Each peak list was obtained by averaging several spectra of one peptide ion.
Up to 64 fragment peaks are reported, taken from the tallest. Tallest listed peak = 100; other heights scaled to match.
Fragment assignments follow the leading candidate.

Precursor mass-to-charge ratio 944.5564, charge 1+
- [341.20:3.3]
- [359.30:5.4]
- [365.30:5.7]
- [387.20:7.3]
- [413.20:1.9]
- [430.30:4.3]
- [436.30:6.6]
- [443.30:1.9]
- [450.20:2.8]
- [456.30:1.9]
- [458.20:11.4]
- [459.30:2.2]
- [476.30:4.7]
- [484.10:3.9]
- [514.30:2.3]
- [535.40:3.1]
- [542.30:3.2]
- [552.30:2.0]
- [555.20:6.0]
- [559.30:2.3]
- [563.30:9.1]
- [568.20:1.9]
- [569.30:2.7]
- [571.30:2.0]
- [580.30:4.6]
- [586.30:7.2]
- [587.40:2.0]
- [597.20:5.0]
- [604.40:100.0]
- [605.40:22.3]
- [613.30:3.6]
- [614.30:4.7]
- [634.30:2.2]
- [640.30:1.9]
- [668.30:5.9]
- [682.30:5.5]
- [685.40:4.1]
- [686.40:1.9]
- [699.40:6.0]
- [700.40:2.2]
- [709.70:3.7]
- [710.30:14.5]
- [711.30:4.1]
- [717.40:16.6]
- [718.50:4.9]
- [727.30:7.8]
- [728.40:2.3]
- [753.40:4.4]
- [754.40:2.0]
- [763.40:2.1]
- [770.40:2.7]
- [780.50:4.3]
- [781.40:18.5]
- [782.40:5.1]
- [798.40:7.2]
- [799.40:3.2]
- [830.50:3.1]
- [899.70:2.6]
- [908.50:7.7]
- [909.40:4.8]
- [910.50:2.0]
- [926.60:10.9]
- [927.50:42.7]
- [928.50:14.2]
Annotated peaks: y6 = 604.40 | y7 +L = 717.40 | parent-H2O = 926.60 | parent-NH3 = 927.50 | y6 M+1 = 605.40 | y7 M+1 = 718.50
Proposed peptide: NLLPAAFAK
Certainty: very strong
Also possible: none
Mods: none | Intensity explained: 42% | Taxon: Escherichia coli | Residues the ladder does not order: N1-L2, P4-K9

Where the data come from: Source species: Escherichia coli. Fragmented by CID. MS2 resolution: low (0.5 m/z tolerance).